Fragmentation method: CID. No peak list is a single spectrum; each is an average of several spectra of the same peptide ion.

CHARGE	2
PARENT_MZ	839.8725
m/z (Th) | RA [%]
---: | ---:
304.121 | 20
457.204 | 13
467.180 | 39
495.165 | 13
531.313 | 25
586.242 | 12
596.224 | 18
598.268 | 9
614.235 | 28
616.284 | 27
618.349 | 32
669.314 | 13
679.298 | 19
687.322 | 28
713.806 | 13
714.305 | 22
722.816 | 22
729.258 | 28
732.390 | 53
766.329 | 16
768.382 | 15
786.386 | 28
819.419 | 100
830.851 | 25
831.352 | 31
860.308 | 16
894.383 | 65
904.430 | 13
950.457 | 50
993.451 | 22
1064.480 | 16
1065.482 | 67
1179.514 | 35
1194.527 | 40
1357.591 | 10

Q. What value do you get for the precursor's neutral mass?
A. 1677.730 Da, the result of (m/z minus 1.00728) times 2.

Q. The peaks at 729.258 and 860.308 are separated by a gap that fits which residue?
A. A gap of 131.050 fits methionine (M), residue mass 131.040.

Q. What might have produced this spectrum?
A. FSSYEDMSNSGTVVR
Estimated probability: 0.99

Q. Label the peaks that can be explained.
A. y8 819.42, y10 1065.48, y7 732.39, y9 950.46, y11 1194.53, b4-H2O 467.18, y6 618.35, p-NH3(2+) 831.35, b6 729.26, b5 614.24, p-H2O(2+) 830.85, y5 531.31, y13-NH3(2+) 714.31, y13(2+) 722.82, b3-H2O 304.12, y12(2+) 679.30, b5-H2O 596.22, b7 860.31, y14(2+) 766.33, internal SYED 495.17, y13-H2O(2+) 713.81, a5 586.24, y12 1357.59

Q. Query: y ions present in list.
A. y5, y6, y7, y8, y9, y10, y11, y12, y13 and y14.

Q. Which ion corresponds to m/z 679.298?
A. mz=679.298; ion=y12(2+); description=the last 12 residues (YEDMSNSGTVVR), charge 2+